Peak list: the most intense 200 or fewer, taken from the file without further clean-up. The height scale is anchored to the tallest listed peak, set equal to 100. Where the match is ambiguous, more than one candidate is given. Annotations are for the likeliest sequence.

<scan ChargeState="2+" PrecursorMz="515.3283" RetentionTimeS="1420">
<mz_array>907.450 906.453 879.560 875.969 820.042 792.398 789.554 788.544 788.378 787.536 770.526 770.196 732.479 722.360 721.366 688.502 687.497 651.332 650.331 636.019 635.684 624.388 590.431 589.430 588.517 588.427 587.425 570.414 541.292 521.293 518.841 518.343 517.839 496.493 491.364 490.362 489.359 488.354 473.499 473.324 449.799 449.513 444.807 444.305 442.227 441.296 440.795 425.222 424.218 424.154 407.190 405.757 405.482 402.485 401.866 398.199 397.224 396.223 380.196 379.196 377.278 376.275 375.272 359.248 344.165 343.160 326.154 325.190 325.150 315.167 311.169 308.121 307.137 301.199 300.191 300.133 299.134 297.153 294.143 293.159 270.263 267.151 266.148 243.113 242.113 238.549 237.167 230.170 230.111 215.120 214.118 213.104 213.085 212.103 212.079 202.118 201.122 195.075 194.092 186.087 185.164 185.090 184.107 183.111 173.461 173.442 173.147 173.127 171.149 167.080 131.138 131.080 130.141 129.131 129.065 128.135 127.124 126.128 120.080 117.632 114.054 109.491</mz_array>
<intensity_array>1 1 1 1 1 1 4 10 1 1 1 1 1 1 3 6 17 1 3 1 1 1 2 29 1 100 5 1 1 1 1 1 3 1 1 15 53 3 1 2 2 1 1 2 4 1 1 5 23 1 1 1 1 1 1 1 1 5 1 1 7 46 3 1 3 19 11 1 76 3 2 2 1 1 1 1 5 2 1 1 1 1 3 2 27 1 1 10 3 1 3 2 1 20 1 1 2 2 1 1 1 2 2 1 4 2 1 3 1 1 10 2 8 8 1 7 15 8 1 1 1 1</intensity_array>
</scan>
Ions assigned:
y(1) +K[+229.1629]: 376.275
y(2) +L: 489.359
y(3) +V: 588.427
y(4) +V: 687.497
y(5) +T: 788.544
b(1) +[+42.0106]-A: 114.054
b(2) +Q: 242.113
b(3) +T: 343.160
b(4) +V: 442.227
b(5) +V: 541.292
y(1)-NH3: 359.248
y(3)-H2O: 570.414
y(5)-H2O: 770.526
y(6)-H2O(2+): 449.799
b(3)-H2O: 325.150
b(4)-H2O: 424.218
a(2): 214.118
a(3): 315.167
int. TV-CO: 173.127
int. TV-H2O: 183.111
int. TV: 201.122
int. QT-CO: 202.118
int. QT-H2O: 212.103
int. QT: 230.111
int. TVV: 300.191
whole tag: 230.170
tag reporter: 126.128
tag reporter: 127.124
tag reporter: 128.135
tag reporter: 129.131
tag reporter: 130.141
tag reporter: 131.138
int. QT-H2O isotope: 213.104
a(2) isotope: 215.120
b(3)-H2O isotope: 326.154
b(3) isotope: 344.165
y(1) isotope: 377.278
b(4)-H2O isotope: 425.222
y(2) isotope: 490.362
y(2) 2nd isotope: 491.364
y(3) isotope: 589.430
y(3) 2nd isotope: 590.431
y(4) isotope: 688.502
y(5) isotope: 789.554
Likeliest peptide: [+42.0106]-AQTVVLK[+229.1629] (secure)
Modifications: acetylation on the N-terminus and a TMT 6/10/11-plex tag on K7 | Elemental formula: C44[13C]4H85N10[15N]O13 | Bonds covered: 6 of 6 | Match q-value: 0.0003 | Species: Arabidopsis thaliana | Measured neutral mass: 1028.642 Da

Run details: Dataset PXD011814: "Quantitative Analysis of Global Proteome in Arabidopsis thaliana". Sample: Arabidopsis thaliana. The sample: material: seedling. Digestion: trypsin. Fragmentation: HCD; instrument: Q Exactive.